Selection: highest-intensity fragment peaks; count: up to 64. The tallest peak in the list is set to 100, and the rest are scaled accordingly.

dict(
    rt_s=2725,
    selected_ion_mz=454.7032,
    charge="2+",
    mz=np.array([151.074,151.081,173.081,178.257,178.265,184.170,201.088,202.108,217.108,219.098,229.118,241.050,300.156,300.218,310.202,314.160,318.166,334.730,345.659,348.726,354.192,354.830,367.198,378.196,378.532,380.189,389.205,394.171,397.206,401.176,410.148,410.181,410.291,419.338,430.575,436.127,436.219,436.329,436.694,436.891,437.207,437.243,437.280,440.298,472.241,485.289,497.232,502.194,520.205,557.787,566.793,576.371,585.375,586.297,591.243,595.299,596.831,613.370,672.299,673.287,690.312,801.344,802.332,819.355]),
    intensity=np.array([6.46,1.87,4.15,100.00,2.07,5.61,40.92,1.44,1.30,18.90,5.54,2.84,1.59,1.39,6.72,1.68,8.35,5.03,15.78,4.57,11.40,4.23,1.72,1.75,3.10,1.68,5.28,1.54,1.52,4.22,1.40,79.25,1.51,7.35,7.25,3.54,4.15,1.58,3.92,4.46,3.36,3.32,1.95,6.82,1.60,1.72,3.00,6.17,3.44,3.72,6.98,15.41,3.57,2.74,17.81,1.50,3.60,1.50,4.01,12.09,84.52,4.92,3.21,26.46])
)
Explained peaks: 690.312 b6 | 201.088 y2-H2O | 819.355 b7 | 219.098 y2 | 591.243 b5 | 673.287 b6-NH3 | 318.166 y3 | 502.194 b4-H2O | 389.205 y4 | 801.344 b7-H2O | 672.299 b6-H2O | 520.205 b4 | 802.332 b7-NH3 | 300.156 y3-H2O
Interpretation: EENFAVEA (0.98)
Modifications: none
Theoretical neutral mass: 907.3923 Da
Mass error: -0.5 ppm
Bonds covered: 4 of 7
Source protein: Vimentin (VIM, P08670)
Residues: 348-355
Protein's organism: Homo sapiens
Observed mass: 907.392 Da

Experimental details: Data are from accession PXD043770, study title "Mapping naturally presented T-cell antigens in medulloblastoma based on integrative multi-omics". The sample under study is from Homo sapiens. Recorded for this sample: material: brain tumor tissue; clinical group: medulloblastoma; extract: HLA class I immunoprecipitation (W6/32). No protease digestion was performed before the peptides were measured. Recorded with CID fragmentation (instrument: Orbitrap Fusion Lumos).